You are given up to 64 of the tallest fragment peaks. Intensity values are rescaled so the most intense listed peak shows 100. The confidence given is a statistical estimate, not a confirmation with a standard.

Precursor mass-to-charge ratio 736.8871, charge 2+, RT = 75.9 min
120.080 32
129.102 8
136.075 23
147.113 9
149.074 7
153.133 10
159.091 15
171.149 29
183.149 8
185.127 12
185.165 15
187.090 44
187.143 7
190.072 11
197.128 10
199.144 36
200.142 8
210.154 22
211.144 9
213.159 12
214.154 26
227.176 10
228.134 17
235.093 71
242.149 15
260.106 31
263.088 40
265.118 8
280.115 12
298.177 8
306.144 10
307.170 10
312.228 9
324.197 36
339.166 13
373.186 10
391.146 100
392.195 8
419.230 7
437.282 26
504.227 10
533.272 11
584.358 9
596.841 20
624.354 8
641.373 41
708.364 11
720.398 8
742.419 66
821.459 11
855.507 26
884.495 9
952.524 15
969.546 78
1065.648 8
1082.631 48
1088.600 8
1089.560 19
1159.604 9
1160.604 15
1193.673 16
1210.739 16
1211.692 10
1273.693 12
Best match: MMQINLTGFLNGK[+6.0201], probability 0.99
Formula: C58[13C]6H107N17O18S2; Mass error: -1.8 ppm; Matched intensity: 62%; Backbone bonds with an ion: 10 of 12; Species: Homo sapiens; Order not shown by the fragments: G8-F9
Annotated peaks:
120.080  imm(F)
153.133  y1
200.142  int. IN-CO
210.154  y2
214.154  int. QI-CO
228.134  int. IN
235.093  a2
242.149  int. QI
260.106  int. MQ
263.088  b2
306.144  int. TGF
307.170  y3-NH3
324.197  y3
373.186  int. MQI
391.146  b3
419.230  int. LTGF
437.282  y4
504.227  b4
596.841  y11-H2O^2
641.373  y6
742.419  y7
855.507  y8
952.524  y9-NH3
969.546  y9
1082.631  y10
1193.673  y11-NH3

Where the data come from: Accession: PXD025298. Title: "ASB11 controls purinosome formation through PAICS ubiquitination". The sample analysed here came from Homo sapiens. SILAC-labelled (Arg10/Lys6 vs light) human kidney cells treated with 1 mM MG132 for 16 h; urea lysis, Lys-C/trypsin digestion, anti-K-ε-GG ubiquitin remnant enrichment, nanoLC-MS/MS on Orbitrap Elite. Recorded for this sample: material: kidney cells; treatment: proteasome inhibitor MG132; dose: 1 mM; time: 16 hours; medium: SILAC DMEM with 10% dialyzed fetal bovine serum; extract: K-ε-GG ubiquitin remnant peptide enrichment; method: SILAC (heavy Arg10/Lys6 vs light), Orbitrap Elite; silac mix: ASB11 overexpression (heavy) vs empty vector (light). Peptides were produced with trypsin as the protease. Frag. method: HCD.